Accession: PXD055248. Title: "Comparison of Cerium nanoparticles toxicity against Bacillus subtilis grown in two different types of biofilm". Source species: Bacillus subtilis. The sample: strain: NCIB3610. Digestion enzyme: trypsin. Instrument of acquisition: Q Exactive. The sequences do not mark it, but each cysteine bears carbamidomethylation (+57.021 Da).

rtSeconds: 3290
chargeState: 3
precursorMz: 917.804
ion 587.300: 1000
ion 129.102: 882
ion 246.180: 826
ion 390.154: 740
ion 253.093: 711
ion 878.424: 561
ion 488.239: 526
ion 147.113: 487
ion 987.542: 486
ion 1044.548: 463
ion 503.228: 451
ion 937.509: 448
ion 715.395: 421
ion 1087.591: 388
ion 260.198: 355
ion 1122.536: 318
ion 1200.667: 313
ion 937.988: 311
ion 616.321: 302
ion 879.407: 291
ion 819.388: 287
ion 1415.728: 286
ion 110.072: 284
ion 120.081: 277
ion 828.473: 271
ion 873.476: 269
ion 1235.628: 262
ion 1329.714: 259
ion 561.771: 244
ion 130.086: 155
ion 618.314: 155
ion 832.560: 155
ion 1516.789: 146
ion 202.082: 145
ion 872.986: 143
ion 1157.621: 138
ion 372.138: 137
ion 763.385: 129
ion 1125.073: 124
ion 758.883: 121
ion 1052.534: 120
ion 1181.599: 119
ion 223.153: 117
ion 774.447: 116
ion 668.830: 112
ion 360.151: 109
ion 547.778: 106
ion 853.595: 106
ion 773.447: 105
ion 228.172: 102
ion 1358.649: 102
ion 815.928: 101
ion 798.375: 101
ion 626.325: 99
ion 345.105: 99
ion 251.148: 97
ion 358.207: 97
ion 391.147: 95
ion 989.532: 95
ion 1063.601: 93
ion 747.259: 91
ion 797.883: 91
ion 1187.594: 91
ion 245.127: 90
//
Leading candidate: DHHIIFDPFLTGNSLTDIKPEDVK (confident, 99%)
Molecular formula: C125H191N31O39
Theoretical neutral mass: 2750.3915 Da
Backbone bonds with an ion: 17 of 23
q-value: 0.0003
Taxon: Bacillus subtilis
Precursor neutral mass: 2750.390 Da
Marked peaks:
m/z 110.072: imm H
m/z 120.081: imm F
m/z 129.102: y(1)-H2O
m/z 130.086: y(1)-NH3
m/z 147.113: y(1)
m/z 202.082: internal-NS
m/z 223.153: internal-HI-CO
m/z 228.172: y(2)-H2O
m/z 245.127: internal-PF
m/z 246.180: y(2)
m/z 251.148: internal-HI
m/z 253.093: b(2)
m/z 358.207: y(6)(2+)
m/z 360.151: internal-TGNS
m/z 372.138: b(3)-H2O
m/z 390.154: b(3)
m/z 488.239: b(8)(2+)
m/z 503.228: b(4)
m/z 561.771: b(9)(2+)
m/z 587.300: y(5)
m/z 616.321: b(5)
m/z 618.314: b(10)(2+)
m/z 668.830: b(11)(2+)
m/z 715.395: y(6)
m/z 758.883: y(14)(2+)
m/z 763.385: b(6)
m/z 797.883: b(14)(2+)
m/z 828.473: y(7)
m/z 878.424: b(7)
m/z 937.509: y(17)(2+)
m/z 1044.548: y(9)
m/z 1122.536: b(9)
m/z 1125.073: y(20)(2+)
m/z 1157.621: y(10)
m/z 1187.594: b(21)-NH3(2+)
m/z 1235.628: b(10)
m/z 1415.728: y(13)
m/z 1516.789: y(14)